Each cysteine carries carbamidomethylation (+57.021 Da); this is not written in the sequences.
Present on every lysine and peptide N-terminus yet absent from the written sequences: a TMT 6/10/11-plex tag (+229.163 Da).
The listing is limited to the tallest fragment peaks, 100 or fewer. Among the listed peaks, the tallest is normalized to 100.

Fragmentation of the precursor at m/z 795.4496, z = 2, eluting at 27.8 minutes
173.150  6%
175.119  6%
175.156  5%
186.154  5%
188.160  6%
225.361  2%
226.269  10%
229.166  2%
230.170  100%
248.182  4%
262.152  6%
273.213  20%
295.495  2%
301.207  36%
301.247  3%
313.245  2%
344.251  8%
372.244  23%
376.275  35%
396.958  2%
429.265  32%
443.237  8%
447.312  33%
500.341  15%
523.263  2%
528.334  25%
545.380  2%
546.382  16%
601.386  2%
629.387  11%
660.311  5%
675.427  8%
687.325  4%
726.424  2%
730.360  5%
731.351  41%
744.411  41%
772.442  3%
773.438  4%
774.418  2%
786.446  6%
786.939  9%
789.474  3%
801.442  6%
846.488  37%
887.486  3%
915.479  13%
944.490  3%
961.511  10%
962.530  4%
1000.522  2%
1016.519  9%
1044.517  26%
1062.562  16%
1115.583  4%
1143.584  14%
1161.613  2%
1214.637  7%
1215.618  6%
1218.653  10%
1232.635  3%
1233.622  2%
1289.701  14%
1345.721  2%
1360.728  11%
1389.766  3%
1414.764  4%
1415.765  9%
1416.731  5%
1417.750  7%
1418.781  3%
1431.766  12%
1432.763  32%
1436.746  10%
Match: AAGVTDGNEVAK
Match confidence: 0.99
Other candidates: none close
Monoisotopic mass: 1588.8826 Da | Neutral mass: 1588.885 Da | Termini: one end was not made by the enzyme
Fragment ions:
ion	m/z
whole tag	230.170
a1	273.213
b1	301.207
a2	344.251
b2	372.244
y1	376.275
b3	429.265
y2	447.312
a4	500.341
b4	528.334
y3	546.382
a5	601.386
b5	629.387
y4	675.427
b6	744.411
y5-NH3	772.442
precursor-H2O^2	786.446
precursor-NH3^2	786.939
y5	789.474
y6	846.488
b8	915.479
y7-NH3	944.490
y7	961.511
a9	1016.519
b9	1044.517
y8	1062.562
a10	1115.583
b10	1143.584
y10	1218.653
y11	1289.701

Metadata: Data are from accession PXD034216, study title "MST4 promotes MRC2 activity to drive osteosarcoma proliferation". Derived from Homo sapiens. The sample: strain: SaOS-2; material: osteosarcoma cells; tmt mix: MST4 overexpression and empty vector control, three replicates each. Proteolysis: trypsin. Acquired on Orbitrap Fusion with HCD.